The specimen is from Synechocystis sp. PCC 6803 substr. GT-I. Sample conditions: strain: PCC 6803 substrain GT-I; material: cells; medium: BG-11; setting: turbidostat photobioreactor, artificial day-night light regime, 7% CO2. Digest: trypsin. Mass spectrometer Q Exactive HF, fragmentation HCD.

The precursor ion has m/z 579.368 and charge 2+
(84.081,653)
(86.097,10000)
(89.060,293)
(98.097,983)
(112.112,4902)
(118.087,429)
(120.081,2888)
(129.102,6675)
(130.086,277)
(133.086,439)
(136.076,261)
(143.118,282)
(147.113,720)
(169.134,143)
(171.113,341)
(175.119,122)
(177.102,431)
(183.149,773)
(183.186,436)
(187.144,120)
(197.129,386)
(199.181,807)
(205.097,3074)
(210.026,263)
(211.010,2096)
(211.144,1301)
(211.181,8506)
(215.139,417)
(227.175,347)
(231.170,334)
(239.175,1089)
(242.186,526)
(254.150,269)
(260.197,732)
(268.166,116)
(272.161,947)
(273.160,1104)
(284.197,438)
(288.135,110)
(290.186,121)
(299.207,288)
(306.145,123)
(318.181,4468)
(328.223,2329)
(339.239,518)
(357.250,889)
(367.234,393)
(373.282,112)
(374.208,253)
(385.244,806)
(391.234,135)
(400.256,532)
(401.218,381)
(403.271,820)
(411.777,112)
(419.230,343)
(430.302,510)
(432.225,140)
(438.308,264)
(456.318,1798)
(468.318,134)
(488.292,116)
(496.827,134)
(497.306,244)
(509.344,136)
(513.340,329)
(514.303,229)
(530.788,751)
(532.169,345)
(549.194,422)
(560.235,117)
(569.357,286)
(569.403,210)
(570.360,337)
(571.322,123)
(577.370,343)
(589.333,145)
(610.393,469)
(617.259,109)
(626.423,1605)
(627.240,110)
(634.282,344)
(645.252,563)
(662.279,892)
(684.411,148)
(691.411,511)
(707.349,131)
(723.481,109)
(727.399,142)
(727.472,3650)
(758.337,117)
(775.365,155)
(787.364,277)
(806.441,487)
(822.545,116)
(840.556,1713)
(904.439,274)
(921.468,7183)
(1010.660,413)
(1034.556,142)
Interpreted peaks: {"118.087": "y1+ +V", "231.170": "y2+ +L", "328.223": "y3+ +P", "456.318": "y4+ +K", "569.403": "y5+ +I", "626.423": "y6+ +G", "727.472": "y7+ +T", "840.556": "y8+ +L", "1010.660": "y10+ +GL", "205.097": "b2+ +FG", "318.181": "b3+ +L", "589.333": "b6+ +LTG", "438.308": "y4-H2O+", "822.545": "y8-H2O+", "411.777": "y8-H2O++", "468.318": "y9-H2O++", "496.827": "y10-H2O++", "514.303": "b5-H2O+", "571.322": "b6-H2O+", "684.411": "b7-H2O+", "177.102": "a2+", "290.186": "a3+", "570.360": "p-H2O++", "254.150": "int LTG-H2O", "272.161": "int LTG", "284.197": "int GLL", "299.207": "int GIK", "339.239": "int IKP", "385.244": "int GLLT", "400.256": "int TGIK", "84.081": "K-NH3 immonium", "86.097": "L/I immonium", "120.081": "F immonium"}
Top candidate: FGLLTGIKPLV - 0.99
Monoisotopic mass: 1156.7220 Da | Protein's organism: Synechocystis sp.